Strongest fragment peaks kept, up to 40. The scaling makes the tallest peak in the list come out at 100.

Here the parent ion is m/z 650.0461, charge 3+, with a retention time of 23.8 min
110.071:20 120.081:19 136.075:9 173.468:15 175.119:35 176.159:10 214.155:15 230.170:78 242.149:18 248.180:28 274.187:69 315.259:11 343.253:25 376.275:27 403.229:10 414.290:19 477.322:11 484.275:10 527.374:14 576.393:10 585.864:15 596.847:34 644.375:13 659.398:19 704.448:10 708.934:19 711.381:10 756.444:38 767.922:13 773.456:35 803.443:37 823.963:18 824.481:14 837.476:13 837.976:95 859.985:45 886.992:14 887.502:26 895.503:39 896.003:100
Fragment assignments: 837.976 = b11++; 230.170 = cleaved tag; 274.187 = y2+; 756.444 = b6+; 803.443 = y12++; 773.456 = b10++; 175.119 = y1+; 596.847 = y7++; 887.502 = b12++; 343.253 = b1+; 120.081 = imm(F); 414.290 = b2+; 242.149 = ALG internal; 527.374 = b3+; 644.375 = parent-NH3+++; 767.922 = y11++; 315.259 = a1+; 711.381 = y10++; 403.229 = y3+
Possible peptides:
  (tmt)-LALGGDK(tmt)FVE(cam)EVR, uncertain, 45%
  (tmt)-LALGGD(cam)K(tmt)FVEEVR, outside chance, 5%
Measured neutral mass: 1947.116 Da

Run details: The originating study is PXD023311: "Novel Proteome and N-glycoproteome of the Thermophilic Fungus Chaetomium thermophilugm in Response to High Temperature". The sample was taken from Thermochaetoides thermophila. Sample conditions: strain: CGMCC 3.17990; material: mycelium; medium: CCM medium; time: 3 days growth; temperature: 30, 50 and 55 °C mixed in one TMT set; fraction: 3. Digest: trypsin. The peptide ions were fragmented by HCD; the mass spectrometer was Q Exactive Plus.